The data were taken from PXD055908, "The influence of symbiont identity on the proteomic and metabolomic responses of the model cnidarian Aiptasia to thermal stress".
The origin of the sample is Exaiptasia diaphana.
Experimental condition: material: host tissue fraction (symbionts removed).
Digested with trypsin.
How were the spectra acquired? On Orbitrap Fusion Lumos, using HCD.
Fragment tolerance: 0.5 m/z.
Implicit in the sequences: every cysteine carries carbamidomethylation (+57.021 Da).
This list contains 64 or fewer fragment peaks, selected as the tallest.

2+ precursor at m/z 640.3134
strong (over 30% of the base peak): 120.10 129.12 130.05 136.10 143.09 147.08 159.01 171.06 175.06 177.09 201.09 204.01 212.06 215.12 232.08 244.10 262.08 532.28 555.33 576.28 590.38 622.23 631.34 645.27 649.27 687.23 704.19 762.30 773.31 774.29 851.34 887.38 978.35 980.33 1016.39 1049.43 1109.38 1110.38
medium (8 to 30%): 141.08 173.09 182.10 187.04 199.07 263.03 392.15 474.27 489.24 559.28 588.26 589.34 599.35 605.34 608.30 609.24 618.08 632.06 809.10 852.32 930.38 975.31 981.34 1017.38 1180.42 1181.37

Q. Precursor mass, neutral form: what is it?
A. 1278.612 Da = 2 × (m/z − 1.00728).

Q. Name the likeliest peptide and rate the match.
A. VAEEFQSNIDK - 99%

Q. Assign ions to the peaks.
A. {"147.08": "y(1)", "262.08": "y(2)", "489.24": "y(4)", "576.28": "y(5)", "704.19": "y(6)", "851.34": "y(7)", "980.33": "y(8)", "1109.38": "y(9)", "555.33": "y(9)²⁺", "1180.42": "y(10)", "171.06": "b(2)", "129.12": "y(1)-H2O", "559.28": "y(5)-NH3", "143.09": "a(2)", "631.34": "p-H2O²⁺", "632.06": "p-NH3²⁺", "120.10": "F immonium", "852.32": "y(7) M+1", "981.34": "y(8) M+1", "1110.38": "y(9) M+1", "1181.37": "y(10) M+1"}